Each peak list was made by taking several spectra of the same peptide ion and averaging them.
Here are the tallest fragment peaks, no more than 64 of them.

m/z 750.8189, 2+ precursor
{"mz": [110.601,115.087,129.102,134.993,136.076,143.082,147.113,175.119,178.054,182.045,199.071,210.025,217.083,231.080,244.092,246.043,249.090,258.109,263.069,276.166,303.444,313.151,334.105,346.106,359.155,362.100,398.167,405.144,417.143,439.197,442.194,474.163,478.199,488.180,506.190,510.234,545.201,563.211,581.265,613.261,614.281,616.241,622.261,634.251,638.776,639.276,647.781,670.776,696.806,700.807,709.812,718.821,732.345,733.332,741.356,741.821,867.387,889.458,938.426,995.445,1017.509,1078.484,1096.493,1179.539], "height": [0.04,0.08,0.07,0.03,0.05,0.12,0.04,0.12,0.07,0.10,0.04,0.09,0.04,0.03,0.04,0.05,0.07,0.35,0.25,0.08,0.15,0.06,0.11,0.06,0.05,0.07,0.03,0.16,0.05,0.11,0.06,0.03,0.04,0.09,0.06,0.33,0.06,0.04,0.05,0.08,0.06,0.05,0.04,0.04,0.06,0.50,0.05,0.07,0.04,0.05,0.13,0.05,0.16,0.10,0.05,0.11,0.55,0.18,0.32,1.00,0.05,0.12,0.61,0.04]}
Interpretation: AADM[Oxidation]TGADIEAM[Dioxidation]TR (confidence 99%)
Modifications: oxidation on M4 and dioxidation on M12
Calculated mass: 1499.6232 Da
Bonds covered: 11 of 13
Protein match: Large ribosomal subunit protein uL11 (rplK, P0A7J7)
Taxon: Escherichia coli
Stretches of unproven order: D8-I9
Assignments: y1 175.119, y2 276.166, y3 439.197, y4 510.234, y5 639.276, y7 867.387, y8 938.426, y9 995.445, y10 1096.493, b2 143.082, b3 258.109, b4 405.144, b5 506.190, b6 563.211, b7 634.251, y10-H2O 1078.484, y11-CH4SO 1179.539, y11-H2O(2+) 613.261, y12-H2O(2+) 670.776, b5-CH4SO 442.194, b5-H2O 488.180, b6-H2O 545.201, b7-H2O 616.241, a2 115.087, a5 478.199, p-CH4SO(2+) 718.821, int. M[Oxidation]T-H2O 231.080, int. GAD 244.092, int. M[Oxidation]T 249.090, int. DM[Oxidation] 263.069, int. ADM[Oxidation] 334.105

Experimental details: Source organism: Escherichia coli. MS2 fragmentation method: HCD.